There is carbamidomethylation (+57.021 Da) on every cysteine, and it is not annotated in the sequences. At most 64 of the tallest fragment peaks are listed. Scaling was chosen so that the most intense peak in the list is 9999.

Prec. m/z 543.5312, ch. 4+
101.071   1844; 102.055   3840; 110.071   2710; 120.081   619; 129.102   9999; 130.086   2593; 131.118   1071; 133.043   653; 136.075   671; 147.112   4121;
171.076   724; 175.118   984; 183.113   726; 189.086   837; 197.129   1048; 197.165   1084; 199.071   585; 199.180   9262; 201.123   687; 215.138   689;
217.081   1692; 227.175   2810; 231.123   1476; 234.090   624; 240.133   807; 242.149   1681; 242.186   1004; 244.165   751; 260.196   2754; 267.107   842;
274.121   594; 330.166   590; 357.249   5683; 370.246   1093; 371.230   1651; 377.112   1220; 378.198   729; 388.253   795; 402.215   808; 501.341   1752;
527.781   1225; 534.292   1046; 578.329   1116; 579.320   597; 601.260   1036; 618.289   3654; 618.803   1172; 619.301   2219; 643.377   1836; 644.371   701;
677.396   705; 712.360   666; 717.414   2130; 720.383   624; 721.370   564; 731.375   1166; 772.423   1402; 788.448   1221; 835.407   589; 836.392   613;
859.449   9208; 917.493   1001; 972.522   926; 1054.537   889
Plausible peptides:
1. KLCTDLEEKHEASEIQIK [0.99]
PTMs: only the fixed ones
Elemental formula: C92H155N25O33S
Monoisotopic mass: 2170.0940 Da
Cleavages seen: 12 of 17
Source protein: Thyroid receptor-interacting protein 11 (TRIP11, Q15643)
Residues whose order the peaks leave open: K1-L2, T4-D5, E7-K9, S13-E14
Annotation: 147.11 is y1+, 260.20 is y2+, 388.25 is y3+, 501.34 is y4+, 717.41 is y6+, 788.45 is y7+, 917.49 is y8+, 1054.54 is y9+, 527.78 is y9++, 242.19 is b2+, 402.22 is b3+, 618.29 is b5+, 731.38 is b6+, 129.10 is y1-H2O+, 130.09 is y1-NH3+, 370.25 is y3-H2O+, 371.23 is y3-NH3+, 712.36 is y12-NH3++, 601.26 is b5-NH3+, 618.80 is b10-H2O++, 619.30 is b10-NH3++, 330.17 is internal TDL, 377.11 is internal CTD, 101.07 is Q immonium, 102.06 is E immonium, 110.07 is H immonium, 133.04 is C(cam) immonium

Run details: The sample originates from Homo sapiens. Proteolysis was carried out with trypsin. The peptide ions were fragmented by HCD.